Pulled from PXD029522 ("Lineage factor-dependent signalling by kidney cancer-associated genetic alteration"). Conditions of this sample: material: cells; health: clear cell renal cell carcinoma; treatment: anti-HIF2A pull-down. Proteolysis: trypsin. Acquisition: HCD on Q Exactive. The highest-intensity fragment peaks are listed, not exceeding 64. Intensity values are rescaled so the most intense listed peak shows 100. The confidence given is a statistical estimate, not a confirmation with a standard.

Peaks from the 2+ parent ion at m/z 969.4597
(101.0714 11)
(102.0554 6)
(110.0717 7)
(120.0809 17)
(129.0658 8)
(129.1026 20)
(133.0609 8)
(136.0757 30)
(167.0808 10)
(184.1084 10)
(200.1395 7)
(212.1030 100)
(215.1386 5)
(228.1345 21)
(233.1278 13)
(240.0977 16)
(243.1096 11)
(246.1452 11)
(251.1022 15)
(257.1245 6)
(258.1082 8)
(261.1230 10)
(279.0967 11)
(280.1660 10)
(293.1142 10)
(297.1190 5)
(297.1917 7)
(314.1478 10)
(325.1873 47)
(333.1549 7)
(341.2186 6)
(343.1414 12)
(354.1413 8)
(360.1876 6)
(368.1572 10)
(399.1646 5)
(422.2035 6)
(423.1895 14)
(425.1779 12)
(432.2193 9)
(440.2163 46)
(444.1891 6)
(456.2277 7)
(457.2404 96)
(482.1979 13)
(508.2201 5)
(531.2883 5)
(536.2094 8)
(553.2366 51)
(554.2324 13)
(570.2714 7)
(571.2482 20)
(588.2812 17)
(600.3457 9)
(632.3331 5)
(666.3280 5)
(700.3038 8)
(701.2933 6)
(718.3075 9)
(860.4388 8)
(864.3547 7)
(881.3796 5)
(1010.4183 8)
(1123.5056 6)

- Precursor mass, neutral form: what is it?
  It is 1936.905 Da, since (m/z − 1.00728) × 2 gives that value.

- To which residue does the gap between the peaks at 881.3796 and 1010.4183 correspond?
  Gap of 129.0387 observed, consistent with residue mass 129.0426 for glutamate (E).

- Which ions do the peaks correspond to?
  y1 at 133.0609, y2 at 246.1452, y3 at 360.1876, y4 at 457.2404, y5 at 588.2812, b2 at 258.1082, b5 at 571.2482, b7 at 881.3796, b8 at 1010.4183, b9 at 1123.5056, y2-H2O at 228.1345, y4-NH3 at 440.2163, b2-H2O at 240.0977, b3-H2O at 368.1572, b4-H2O at 482.1979, b5-H2O at 553.2366, b6-H2O at 700.3038, b6-NH3 at 701.2933, b7-NH3 at 864.3547, a1 at 102.0554, internal PN-CO at 184.1084, internal PN at 212.1030, internal QN at 243.1096, internal QQ at 257.1245, internal YE at 293.1142, internal QNA at 314.1478, internal PNL at 325.1873, internal NAF at 333.1549, internal ILN at 341.2186, internal NMP at 343.1414, internal LNMP at 456.2277, imm(Q) at 101.0714, imm(F) at 120.0809, imm(Y) at 136.0757

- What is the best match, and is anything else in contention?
  EQQNAFYEILNMPNLN (very high, 99%)